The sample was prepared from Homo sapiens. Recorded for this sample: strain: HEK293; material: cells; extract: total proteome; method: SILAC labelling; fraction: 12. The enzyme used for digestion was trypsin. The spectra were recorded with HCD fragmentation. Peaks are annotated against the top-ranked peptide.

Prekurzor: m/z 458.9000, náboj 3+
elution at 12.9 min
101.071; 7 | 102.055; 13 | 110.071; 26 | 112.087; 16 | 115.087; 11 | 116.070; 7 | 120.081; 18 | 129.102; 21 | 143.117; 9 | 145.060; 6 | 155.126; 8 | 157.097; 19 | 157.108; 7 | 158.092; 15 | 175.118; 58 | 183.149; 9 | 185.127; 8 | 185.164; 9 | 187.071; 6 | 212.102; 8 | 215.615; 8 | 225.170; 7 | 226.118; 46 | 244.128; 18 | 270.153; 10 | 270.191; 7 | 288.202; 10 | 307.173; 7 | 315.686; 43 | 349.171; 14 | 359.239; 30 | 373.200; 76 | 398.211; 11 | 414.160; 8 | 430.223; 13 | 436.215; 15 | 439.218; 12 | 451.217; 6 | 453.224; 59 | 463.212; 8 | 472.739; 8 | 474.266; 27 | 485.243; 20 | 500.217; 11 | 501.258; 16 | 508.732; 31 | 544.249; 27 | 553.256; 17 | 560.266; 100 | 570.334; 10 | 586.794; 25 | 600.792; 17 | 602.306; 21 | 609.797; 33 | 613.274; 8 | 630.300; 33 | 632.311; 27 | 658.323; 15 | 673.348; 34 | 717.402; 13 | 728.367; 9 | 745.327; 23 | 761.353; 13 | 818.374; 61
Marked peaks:
175.118 y(1)+ +R
288.202 y(2)+ +L
359.239 y(3)+ +A
474.266 y(4)+ +D
315.686 y(5)++ +R
373.200 y(6)++ +D
553.256 y(9)++ +C(+57.02)AE
609.797 y(10)++ +L
270.191 b(2)+ +RL
430.223 b(3)+ +C(+57.02)
215.615 b(3)++
501.258 b(4)+ +A
630.300 b(5)+ +E
745.327 b(6)+ +D
451.217 b(7)++ +R
508.732 b(8)++ +D
544.249 b(9)++ +A
600.792 b(10)++ +L
157.108 y(1)-H2O+
158.092 y(1)-NH3+
307.173 y(5)-NH3++
728.367 y(6)-NH3+
613.274 b(5)-NH3+
500.217 b(8)-NH3++
602.306 a(5)+
453.224 p-NH3+++
185.127 internal-AL
187.071 internal-DA
102.055 imm. E
112.087 imm. R-NH3
Match: RLC(+57.02)AEDRDALR (near certain, 99%)
Mods: carbamidomethylation on C3 | Mass error: -3.8 ppm | Explained intensity: 51% | Cleavages seen: 10 of 10 | Species: Homo sapiens | Stretches of unproven order: none